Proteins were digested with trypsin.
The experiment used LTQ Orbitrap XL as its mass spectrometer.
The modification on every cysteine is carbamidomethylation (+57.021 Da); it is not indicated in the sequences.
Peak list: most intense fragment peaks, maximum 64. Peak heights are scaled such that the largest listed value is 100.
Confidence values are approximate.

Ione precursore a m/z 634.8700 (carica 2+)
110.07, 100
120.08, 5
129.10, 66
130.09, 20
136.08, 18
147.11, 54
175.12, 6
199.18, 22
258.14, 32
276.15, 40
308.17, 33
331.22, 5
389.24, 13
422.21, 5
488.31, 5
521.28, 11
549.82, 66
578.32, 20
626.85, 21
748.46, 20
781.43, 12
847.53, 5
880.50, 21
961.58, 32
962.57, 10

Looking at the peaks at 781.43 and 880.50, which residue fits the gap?
Measured gap 99.07 versus residue mass 99.07: a match to valine (V).

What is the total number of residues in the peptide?
Length: 11 residues.

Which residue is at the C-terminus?
Residue: lysine (K).

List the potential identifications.
LGHNVFIVIEK
P(correct): 0.99
Other candidates: none

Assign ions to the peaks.
147.11 = y1, 276.15 = y2, 389.24 = y3, 488.31 = y4, 748.46 = y6, 847.53 = y7, 961.58 = y8, 549.82 = y9^2, 578.32 = y10^2, 308.17 = b3, 422.21 = b4, 521.28 = b5, 781.43 = b7, 880.50 = b8, 129.10 = y1-H2O, 130.09 = y1-NH3, 258.14 = y2-H2O, 110.07 = H immonium, 120.08 = F immonium

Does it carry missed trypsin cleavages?
Missed sites: 0.

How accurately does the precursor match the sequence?
Computed m/z 634.8717, giving -2.7 ppm error.